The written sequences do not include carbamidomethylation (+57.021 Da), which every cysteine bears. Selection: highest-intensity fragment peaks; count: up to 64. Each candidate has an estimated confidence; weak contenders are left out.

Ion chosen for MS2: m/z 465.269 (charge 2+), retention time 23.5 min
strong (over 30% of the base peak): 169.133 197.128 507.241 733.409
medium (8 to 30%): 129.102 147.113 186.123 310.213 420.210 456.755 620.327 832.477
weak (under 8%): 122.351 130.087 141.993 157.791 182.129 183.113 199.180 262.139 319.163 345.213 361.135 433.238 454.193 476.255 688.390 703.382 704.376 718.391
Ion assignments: 147.113 is y1, 262.139 is y2, 319.163 is y3, 420.210 is y4, 507.241 is y5, 620.327 is y6, 733.409 is y7, 832.477 is y8, 197.128 is b2, 310.213 is b3, 129.102 is y1-H2O, 130.087 is y1-NH3, 169.133 is a2, 456.755 is prec-NH3++, 361.135 is int(STGD)
Shortlist:
* PVLISTGDK, near certain
Monoisotopic mass: 928.5229 Da
Cleavages seen: 8 of 8
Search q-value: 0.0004
From protein: DNA polymerase I (polA, P00582)
Protein positions: 131-139
Observed mass: 928.523 Da
Stretches of unproven order: none

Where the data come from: The study's record names Escherichia coli and Saccharomyces cerevisiae. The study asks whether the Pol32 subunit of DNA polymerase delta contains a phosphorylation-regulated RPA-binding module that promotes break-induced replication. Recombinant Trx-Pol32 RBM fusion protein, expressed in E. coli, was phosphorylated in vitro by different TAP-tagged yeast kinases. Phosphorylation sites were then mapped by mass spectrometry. Experimental condition: material: recombinant Trx-Pol32 RBM (aa 248-264) fusion protein expressed in E. coli; treatment: in vitro kinase reaction with TAP-tagged Cdc7. The peptides come from proteins digested with trypsin. Instrument: Orbitrap Exploris 480 (fragmentation by HCD).